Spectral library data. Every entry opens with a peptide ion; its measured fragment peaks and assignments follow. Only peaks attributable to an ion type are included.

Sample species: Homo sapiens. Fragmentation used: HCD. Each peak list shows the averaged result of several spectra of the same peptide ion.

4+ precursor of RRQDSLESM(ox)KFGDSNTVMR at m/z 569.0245
175.1198 = 32% = y1; 278.6521 = 100% = b4(2+); 306.1604 = 15% = y2;
405.2285 = 19% = y3; 443.2313 = 18% = b7(2+); 486.7472 = 20% = b8(2+);
506.2805 = 23% = y4; 553.0266 = 74% = prec-64(4+); 553.2771 = 71% = prec-64(4+)+i;
560.2673 = 25% = b9(2+); 620.3192 = 18% = y5; 625.3204 = 28% = b5-18;
626.3155 = 15% = b5-18+i; 707.3515 = 50% = y6; 822.3811 = 20% = y7;
879.4007 = 74% = y8
Estimated probability: 0.99

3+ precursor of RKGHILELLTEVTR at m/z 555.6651
296.6853 = 22% = b5(2+); 353.2295 = 23% = b6(2+); 417.7511 = 72% = b7(2+);
474.2933 = 92% = b8(2+); 479.2826 = 19% = b4; 504.2777 = 24% = y4;
592.3660 = 44% = b5; 605.3214 = 100% = y5; 718.4139 = 88% = y6;
831.4907 = 45% = y7; 834.4982 = 22% = b7; 960.5206 = 92% = y8;
961.5402 = 14% = y8+i; 1073.6119 = 19% = y9
Estimated probability: 0.99